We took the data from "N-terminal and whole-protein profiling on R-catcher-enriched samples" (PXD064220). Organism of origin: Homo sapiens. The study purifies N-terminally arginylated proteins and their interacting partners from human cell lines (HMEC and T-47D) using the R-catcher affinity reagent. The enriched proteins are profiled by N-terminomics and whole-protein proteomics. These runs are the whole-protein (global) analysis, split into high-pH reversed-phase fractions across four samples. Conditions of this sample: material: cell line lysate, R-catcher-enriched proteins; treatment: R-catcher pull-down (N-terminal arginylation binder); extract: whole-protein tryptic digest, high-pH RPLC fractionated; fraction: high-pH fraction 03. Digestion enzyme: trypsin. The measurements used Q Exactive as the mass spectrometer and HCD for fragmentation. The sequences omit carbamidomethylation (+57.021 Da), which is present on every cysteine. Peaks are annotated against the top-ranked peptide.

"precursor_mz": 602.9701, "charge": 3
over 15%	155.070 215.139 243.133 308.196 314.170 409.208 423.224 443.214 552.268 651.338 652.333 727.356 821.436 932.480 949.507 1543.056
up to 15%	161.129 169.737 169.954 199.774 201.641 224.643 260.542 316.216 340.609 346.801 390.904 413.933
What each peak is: none made
Peptide: no peptide assigned
Measured neutral mass: 1805.888 Da